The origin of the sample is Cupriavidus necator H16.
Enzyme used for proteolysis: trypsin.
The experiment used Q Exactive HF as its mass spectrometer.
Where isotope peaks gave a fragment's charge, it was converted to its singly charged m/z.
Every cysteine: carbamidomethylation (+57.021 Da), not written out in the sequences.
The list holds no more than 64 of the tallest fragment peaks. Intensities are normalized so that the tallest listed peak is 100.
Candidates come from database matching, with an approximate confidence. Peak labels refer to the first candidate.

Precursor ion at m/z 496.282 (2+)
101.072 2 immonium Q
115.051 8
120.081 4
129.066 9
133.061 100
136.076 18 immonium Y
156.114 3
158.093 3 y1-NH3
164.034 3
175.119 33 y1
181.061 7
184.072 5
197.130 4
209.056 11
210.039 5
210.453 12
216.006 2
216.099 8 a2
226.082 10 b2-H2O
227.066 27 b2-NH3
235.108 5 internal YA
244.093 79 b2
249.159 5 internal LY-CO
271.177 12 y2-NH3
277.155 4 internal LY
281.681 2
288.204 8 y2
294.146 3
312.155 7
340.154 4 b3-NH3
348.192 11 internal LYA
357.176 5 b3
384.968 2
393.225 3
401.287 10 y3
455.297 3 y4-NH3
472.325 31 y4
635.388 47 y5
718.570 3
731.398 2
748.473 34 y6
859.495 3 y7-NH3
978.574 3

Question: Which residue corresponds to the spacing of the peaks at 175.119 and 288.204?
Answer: gap=113.085; residue=leucine or isoleucine (L/I); residue mass=113.084

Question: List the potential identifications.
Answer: DQLYAILR - 99%

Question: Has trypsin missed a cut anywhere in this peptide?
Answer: It has none.

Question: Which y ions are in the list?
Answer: y1, y2, y3, y4, y5 and y6.